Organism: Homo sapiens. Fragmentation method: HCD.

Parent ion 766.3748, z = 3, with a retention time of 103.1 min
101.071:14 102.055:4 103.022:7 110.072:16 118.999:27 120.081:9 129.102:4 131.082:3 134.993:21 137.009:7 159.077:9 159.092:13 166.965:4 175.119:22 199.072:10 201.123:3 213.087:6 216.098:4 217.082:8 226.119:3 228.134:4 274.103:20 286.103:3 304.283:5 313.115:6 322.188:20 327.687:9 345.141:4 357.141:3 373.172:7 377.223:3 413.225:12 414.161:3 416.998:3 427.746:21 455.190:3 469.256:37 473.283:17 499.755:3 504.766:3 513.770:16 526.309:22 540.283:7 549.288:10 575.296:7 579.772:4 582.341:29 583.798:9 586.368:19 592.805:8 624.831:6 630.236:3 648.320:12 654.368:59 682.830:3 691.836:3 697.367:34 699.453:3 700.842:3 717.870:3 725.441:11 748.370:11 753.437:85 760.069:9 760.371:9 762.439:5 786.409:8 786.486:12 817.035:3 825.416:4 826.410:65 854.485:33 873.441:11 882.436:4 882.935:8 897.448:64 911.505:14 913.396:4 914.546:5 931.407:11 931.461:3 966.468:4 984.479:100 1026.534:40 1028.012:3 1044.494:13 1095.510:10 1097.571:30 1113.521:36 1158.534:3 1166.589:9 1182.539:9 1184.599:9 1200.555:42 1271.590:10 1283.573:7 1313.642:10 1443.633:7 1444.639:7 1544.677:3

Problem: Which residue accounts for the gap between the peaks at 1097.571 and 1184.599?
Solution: Observed difference: 87.028. Matching residue: serine (S). Residue mass: 87.032.

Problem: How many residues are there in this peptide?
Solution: Peptide length = 20 residues.

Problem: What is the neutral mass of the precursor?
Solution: Subtract 1.00728 from the m/z and multiply the result by 3: 2296.103 Da.

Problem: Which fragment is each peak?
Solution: 175.12 = y1 +R, 322.19 = y2 +F, 469.26 = y3 +F, 582.34 = y4 +I, 697.37 = y5 +D, 826.41 = y6 +E, 897.45 = y7 +A, 984.48 = y8 +S, 1113.52 = y9 +E, 1200.56 = y10 +S, 1271.59 = y11 +A, 1443.63 = y13 +GD, 1544.68 = y14 +T, 413.23 = b3 +RQQ, 526.31 = b4 +L, 654.37 = b5 +Q, 327.69 = b5^2, 753.44 = b6 +V, 377.22 = b6^2, 854.49 = b7 +T, 427.75 = b7^2, 911.51 = b8 +G, 1026.53 = b9 +D, 513.77 = b9^2, 1097.57 = b10 +A, 549.29 = b10^2, 1184.60 = b11 +S, 592.81 = b11^2, 1313.64 = b12 +E, 700.84 = b13^2 +S, 966.47 = y8-H2O, 1095.51 = y9-H2O, 1182.54 = y10-H2O, 504.77 = b9-H2O^2, 540.28 = b10-H2O^2, 1166.59 = b11-H2O, 583.80 = b11-H2O^2, 648.32 = b12-H2O^2, 691.84 = b13-H2O^2, 725.44 = a6, 760.37 = precursor-H2O^3, 131.08 = internal TG-CO, 159.08 = internal TG, 199.07 = internal SE-H2O, 201.12 = internal VT, 217.08 = internal SE, 228.13 = internal QV, 274.10 = internal TGD, 345.14 = internal TGDA, 373.17 = internal VTGD, 101.07 = imm(Q), 102.06 = imm(E), 120.08 = imm(F), 1444.64 = y13+i

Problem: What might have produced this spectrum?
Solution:
1. RQQLQVTGDASESAEDIFFR (0.99)

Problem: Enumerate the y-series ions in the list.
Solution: y1, y2, y3, y4, y5, y6, y7, y8, y9, y10, y11, y13 and y14.

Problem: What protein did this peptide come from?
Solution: Splicing factor Cactin (CACTIN, Q8WUQ7), residues 589 to 608.

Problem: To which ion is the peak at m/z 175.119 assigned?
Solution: You are looking at y1 at m/z 175.119, which corresponds to the last residue (R), charge 1+.

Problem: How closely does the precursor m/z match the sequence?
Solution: Since the calculated m/z is 766.3767, the error works out to -2.5 ppm.